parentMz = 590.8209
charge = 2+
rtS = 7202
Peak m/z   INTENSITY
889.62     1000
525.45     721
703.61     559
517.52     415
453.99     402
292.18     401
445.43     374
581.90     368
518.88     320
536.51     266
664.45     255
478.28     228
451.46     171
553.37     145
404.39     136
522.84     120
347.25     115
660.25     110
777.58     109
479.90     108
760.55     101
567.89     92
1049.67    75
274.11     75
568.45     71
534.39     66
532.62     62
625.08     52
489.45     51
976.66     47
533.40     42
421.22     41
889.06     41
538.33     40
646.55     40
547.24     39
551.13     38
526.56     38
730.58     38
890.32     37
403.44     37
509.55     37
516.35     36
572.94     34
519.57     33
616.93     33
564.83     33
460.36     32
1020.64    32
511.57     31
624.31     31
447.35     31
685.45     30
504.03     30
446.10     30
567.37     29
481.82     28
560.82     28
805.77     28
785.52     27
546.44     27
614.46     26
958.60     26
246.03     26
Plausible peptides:
1. (+304.21)-VLWGEC(+57.02)L [secure, 99%]
Molecular formula: C48[13C]7H86N10[15N]2O14S
Calculated monoisotopic mass: 1179.6283 Da
Matched intensity: 47%
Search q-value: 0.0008
From protein: Arsenite methyltransferase (As3mt, Q91WU5)
Location: 202-208
Taxon: Mus musculus
Observed mass: 1179.627 Da
Order not shown by the fragments: none
Peak assignments: y2 at 292.18, b1 at 404.39, y3 at 421.22, y4-18 at 460.36, y4 at 478.28, a2 at 489.45, b2 at 517.52, precursor-18^2 at 581.90, y5 at 664.45, b3-18 at 685.45, b3 at 703.61, b4 at 760.55, y6 at 777.58, b5 at 889.62, b6 at 1049.67

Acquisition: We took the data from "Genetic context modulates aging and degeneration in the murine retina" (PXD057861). The biological material was derived from Mus musculus. Cleaved with trypsin. Recorded with CID fragmentation (instrument: Orbitrap Eclipse). The fragment scans are low resolution (about ±0.5 m/z).